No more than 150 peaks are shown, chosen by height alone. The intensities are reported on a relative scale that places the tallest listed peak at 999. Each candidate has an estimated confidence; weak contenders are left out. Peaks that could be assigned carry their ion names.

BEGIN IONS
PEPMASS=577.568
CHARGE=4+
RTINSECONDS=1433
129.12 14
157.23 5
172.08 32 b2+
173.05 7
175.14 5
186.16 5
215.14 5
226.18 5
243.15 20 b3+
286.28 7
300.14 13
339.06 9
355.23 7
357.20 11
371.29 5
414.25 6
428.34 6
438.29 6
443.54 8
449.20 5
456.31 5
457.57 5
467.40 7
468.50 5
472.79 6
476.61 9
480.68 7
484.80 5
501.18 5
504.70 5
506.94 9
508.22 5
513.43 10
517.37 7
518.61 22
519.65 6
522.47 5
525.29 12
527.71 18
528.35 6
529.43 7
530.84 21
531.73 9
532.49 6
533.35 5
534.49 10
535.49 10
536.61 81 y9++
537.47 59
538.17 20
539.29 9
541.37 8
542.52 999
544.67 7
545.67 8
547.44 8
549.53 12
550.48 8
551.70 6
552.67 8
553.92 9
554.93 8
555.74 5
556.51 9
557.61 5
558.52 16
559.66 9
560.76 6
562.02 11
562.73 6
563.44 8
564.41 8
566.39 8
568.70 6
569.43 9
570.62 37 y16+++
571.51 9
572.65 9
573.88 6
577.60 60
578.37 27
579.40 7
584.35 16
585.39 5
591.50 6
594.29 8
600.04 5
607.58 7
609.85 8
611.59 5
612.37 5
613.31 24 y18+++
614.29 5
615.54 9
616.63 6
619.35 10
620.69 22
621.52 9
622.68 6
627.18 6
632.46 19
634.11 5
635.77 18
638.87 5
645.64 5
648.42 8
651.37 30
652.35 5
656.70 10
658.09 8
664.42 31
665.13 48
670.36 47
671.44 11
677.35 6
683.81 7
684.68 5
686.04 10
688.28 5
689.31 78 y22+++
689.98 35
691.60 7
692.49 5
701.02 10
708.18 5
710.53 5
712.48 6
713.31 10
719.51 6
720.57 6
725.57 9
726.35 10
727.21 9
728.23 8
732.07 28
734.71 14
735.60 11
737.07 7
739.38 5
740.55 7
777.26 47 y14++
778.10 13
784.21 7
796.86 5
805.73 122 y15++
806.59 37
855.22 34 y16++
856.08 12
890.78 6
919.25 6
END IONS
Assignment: [Carbamyl]-AGAGGGGGAVGPQPSAKPRPKPPPR (medium, 80%)
Neutral mass: 2306.243 Da

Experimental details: The analysed material came from Mus musculus. Cleaved with trypsin. Acquisition: HCD on Orbitrap Fusion ETD. Low-resolution MS/MS; allow 0.5 m/z on fragment masses.